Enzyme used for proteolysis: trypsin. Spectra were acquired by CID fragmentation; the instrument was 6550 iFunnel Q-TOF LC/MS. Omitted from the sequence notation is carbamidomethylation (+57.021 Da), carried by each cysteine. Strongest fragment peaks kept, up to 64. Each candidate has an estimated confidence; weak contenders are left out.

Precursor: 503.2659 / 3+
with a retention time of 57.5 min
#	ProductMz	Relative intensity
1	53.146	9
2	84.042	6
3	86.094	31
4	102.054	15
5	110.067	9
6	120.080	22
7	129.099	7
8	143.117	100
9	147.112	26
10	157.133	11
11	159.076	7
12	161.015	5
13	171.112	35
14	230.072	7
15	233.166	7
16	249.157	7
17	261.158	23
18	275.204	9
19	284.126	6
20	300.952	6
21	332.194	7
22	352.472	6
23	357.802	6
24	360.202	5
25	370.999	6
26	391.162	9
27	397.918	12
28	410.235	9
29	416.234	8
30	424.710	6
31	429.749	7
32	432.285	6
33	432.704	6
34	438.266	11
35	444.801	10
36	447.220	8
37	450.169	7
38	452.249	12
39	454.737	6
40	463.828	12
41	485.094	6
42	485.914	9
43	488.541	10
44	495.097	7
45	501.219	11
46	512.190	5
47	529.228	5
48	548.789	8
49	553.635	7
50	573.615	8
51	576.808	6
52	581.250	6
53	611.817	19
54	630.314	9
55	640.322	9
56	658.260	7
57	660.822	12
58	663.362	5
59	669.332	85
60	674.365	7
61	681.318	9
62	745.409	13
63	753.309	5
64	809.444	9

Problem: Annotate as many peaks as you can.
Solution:
86.09: L/I immonium
102.05: E immonium
143.12: a2
147.11: y1
171.11: b2
275.20: y2
332.19: y5-NH3^2
438.27: y3
611.82: y10^2
660.82: y11-NH3^2
663.36: y5-NH3
669.33: y11^2
681.32: b7-H2O
809.44: y6

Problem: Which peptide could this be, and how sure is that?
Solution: GIDADNLEELYKK 0.85; else none of these 0.15

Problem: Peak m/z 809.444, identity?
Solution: The m/z 809.444 peak is y6, meaning the last 6 residues (EELYKK), charge 1+.

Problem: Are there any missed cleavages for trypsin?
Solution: 1: after K12.